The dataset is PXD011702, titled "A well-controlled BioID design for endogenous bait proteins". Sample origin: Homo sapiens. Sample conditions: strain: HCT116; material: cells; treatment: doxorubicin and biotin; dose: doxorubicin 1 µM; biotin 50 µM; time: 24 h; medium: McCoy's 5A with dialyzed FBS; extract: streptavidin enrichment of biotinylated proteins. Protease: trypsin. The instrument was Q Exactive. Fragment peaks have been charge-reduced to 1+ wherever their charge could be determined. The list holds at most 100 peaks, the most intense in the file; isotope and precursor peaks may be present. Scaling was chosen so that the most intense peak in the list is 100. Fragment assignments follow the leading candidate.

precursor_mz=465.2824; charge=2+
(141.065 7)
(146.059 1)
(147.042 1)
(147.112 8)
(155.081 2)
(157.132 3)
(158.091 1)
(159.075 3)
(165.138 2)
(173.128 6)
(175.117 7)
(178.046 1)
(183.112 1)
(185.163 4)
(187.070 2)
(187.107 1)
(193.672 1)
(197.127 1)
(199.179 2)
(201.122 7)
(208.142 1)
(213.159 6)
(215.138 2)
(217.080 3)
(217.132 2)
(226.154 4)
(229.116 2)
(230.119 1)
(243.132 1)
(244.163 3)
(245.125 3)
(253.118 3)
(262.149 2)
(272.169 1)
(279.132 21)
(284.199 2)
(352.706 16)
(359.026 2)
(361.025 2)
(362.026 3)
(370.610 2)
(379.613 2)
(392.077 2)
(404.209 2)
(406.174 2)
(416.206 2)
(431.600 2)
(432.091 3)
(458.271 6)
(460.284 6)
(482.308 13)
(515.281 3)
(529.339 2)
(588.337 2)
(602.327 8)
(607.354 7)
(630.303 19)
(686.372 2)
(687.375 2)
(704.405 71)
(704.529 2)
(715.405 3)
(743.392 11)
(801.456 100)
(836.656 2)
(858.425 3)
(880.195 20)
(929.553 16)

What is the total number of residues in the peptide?
It contains 8 residues.

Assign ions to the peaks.
175.117 → y1+ +R
262.149 → y2+ +S
460.284 → y4+ +VV
607.354 → y5+ +F
704.405 → y6+ +P
352.706 → y6++
801.456 → y7+ +P
226.154 → b2+ +KP
158.091 → y1-NH3+
245.125 → y2-NH3+
687.375 → y6-NH3+
208.142 → b2-H2O+
929.553 → precursor+
187.107 → int. VS

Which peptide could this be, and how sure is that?
KPPFVVSR
P(correct): 99%
Other contenders: none in contention

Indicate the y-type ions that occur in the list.
y1, y2, y4, y5, y6 and y7.

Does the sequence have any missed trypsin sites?
Zero.

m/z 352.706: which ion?
m/z: 352.706 | Ion: y6++ | Description: the last 6 residues (PFVVSR), charge 2+